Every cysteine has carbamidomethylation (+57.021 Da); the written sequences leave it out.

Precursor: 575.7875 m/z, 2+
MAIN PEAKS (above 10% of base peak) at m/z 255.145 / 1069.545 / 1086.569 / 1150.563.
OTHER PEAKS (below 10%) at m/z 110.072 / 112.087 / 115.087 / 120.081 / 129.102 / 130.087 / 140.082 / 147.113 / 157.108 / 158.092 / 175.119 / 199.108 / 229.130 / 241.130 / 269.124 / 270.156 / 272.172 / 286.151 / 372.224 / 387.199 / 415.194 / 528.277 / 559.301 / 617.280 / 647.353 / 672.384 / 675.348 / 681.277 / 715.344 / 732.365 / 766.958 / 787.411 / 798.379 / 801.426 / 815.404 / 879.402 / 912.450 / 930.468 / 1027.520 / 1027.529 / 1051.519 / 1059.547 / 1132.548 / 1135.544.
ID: REELFGM(ox)PR, very high, 99%
Modified residues: oxidation on M7
Elemental formula: C49H79N15O15S
Error: +0.3 ppm
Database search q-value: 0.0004
Measured neutral mass: 1149.560 Da
Fragment matches: precursor 1150.563, y2-NH3 255.145, b7-CH4SO 815.404, y1 175.119, y8-CH4SO 930.468, b6 732.365, a5 647.353, y7-CH4SO 801.426, y2 272.172, y6-CH4SO 672.384, y1-H2O 157.108, y1-NH3 158.092, b3 415.194, immonium R-NH3 112.087, immonium F 120.081, b7 879.402, b4 528.277, b2-NH3 269.124, b5 675.348, b6-NH3 715.344, b2 286.151, y5-CH4SO 559.301, a3 387.199

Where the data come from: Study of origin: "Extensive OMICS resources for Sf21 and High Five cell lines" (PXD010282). The study's record names Spodoptera frugiperda and Trichoplusia ni. Sample conditions: strain: Sf21; material: cells; extract: tryptic peptides, high pH reversed-phase prefractionated; method: MaxQuant Andromeda peak list, HCD FTMS. Protease: trypsin. Where isotope peaks gave a fragment's charge, it was converted to its singly charged m/z.